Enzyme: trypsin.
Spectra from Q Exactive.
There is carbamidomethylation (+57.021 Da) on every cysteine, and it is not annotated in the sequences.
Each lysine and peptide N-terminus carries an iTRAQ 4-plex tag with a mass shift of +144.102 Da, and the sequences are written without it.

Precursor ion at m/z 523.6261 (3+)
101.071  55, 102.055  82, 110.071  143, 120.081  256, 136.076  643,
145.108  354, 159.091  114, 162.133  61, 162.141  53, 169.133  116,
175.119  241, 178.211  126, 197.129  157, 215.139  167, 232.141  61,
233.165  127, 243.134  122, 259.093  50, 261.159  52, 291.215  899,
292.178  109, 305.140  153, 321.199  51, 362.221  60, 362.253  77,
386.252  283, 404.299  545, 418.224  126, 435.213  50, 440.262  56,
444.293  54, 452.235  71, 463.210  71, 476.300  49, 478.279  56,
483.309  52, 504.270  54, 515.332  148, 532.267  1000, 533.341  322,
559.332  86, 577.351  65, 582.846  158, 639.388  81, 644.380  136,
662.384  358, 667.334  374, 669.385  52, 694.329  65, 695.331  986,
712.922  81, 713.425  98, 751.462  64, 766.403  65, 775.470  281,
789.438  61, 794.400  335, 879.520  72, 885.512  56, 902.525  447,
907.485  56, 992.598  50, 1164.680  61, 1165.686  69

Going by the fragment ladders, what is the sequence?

With a charge of 3+, the precursor at m/z 523.6261 amounts to 1567.856 Da as a neutral molecule.

y series, read from the C-terminus, beginning at water plus a proton (19.018):
y1 291.215: +272.197 = K(+144.10)
y2 404.299: +113.084 = L/I
y3 533.341: +129.042 = E
y4 662.384: +129.043 = E
y5 775.470: +113.086 = L/I
End of the y ladder to MH+: 793.39 = a gap, not read here

b series (read from the N-terminus; start 1.007, a proton):
b1 305.140: +304.133 = C(+57.02) with the terminal +144.10
b2 418.224: +113.084 = L/I
b3 532.267: +114.043 = N
b4 695.331: +163.064 = Y
b5 794.400: +99.069 = V
b6 907.485: +113.085 = L/I

CLNYVLEELK is the matched peptide, and its calculated mass is 1567.852 Da. These steps cannot tell L from I.

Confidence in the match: 99%
Annotated peaks:
m/z 102.055: immonium E
m/z 136.076: immonium Y
m/z 145.108: cleaved tag
m/z 215.139: internal LE-CO
m/z 243.134: internal LE
m/z 259.093: internal EE
m/z 291.215: y(1)
m/z 305.140: b(1)
m/z 404.299: y(2)
m/z 418.224: b(2)
m/z 504.270: a(3)
m/z 515.332: y(3)-H2O
m/z 532.267: b(3)
m/z 533.341: y(3)
m/z 644.380: y(4)-H2O
m/z 662.384: y(4)
m/z 667.334: a(4)
m/z 695.331: b(4)
m/z 766.403: a(5)
m/z 775.470: y(5)
m/z 794.400: b(5)
m/z 907.485: b(6)